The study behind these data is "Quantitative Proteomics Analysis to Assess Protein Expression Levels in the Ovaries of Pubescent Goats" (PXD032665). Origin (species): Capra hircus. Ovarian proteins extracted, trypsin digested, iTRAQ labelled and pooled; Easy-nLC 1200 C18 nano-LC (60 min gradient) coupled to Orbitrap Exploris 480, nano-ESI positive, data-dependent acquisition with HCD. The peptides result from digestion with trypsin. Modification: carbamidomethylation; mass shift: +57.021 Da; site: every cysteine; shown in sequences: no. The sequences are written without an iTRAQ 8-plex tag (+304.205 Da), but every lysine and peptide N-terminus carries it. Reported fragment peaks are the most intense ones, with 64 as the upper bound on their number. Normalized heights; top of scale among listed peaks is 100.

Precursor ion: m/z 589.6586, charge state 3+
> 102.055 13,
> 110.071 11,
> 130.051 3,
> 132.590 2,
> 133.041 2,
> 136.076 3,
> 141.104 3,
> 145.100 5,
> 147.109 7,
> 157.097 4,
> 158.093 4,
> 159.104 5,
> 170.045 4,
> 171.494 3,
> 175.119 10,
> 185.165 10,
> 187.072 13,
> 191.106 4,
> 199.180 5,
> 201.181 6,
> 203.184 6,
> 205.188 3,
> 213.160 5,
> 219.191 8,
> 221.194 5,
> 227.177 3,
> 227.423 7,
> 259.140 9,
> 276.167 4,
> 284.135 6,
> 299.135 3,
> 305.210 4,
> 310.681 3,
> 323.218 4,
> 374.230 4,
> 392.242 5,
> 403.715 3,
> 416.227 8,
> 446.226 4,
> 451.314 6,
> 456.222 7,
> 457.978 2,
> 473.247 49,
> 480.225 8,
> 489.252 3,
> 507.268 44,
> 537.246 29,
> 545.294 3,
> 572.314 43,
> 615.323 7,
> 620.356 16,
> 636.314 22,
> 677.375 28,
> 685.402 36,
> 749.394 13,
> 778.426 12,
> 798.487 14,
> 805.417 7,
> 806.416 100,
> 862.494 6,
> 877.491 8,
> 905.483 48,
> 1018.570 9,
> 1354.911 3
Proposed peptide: SDIGEVILVGGM[Oxidation]TR
How sure: 99%
Runners-up: none in contention
Mods: oxidation on M12
Elemental formula: C68[13C]7H131N20[15N]O25S
Calculated mass: 1765.9551 Da
Precursor mass error: -0.6 ppm
Explained intensity: 80%
Bonds covered: 12 of 13
Order not fixed by the main ion series: G11-M12
Ions assigned:
> 102.055 13 immonium E,
> 110.071 11 none,
> 130.051 3 none,
> 132.590 2 none,
> 133.041 2 none,
> 136.076 3 none,
> 141.104 3 none,
> 145.100 5 none,
> 147.109 7 none,
> 157.097 4 int. VG,
> 158.093 4 y1-NH3,
> 159.104 5 none,
> 170.045 4 none,
> 171.494 3 none,
> 175.119 10 y1,
> 185.165 10 int. VI-CO,
> 187.072 13 int. GE,
> 191.106 4 none,
> 199.180 5 int. IL-CO,
> 201.181 6 none,
> 203.184 6 none,
> 205.188 3 none,
> 213.160 5 int. VI,
> 219.191 8 none,
> 221.194 5 none,
> 227.177 3 int. IL,
> 227.423 7 none,
> 259.140 9 y2-NH3,
> 276.167 4 y2,
> 284.135 6 none,
> 299.135 3 none,
> 305.210 4 intact tag,
> 310.681 3 none,
> 323.218 4 none,
> 374.230 4 none,
> 392.242 5 b1,
> 403.715 3 none,
> 416.227 8 y4-CH4SO,
> 446.226 4 none,
> 451.314 6 none,
> 456.222 7 none,
> 457.978 2 none,
> 473.247 49 y5-CH4SO,
> 480.225 8 y4,
> 489.252 3 b2-H2O,
> 507.268 44 b2,
> 537.246 29 y5,
> 545.294 3 none,
> 572.314 43 y6-CH4SO,
> 615.323 7 none,
> 620.356 16 b3,
> 636.314 22 y6,
> 677.375 28 b4,
> 685.402 36 y7-CH4SO,
> 749.394 13 y7,
> 778.426 12 a5,
> 798.487 14 y8-CH4SO,
> 805.417 7 none,
> 806.416 100 b5,
> 862.494 6 y8,
> 877.491 8 a6,
> 905.483 48 b6,
> 1018.570 9 b7,
> 1354.911 3 none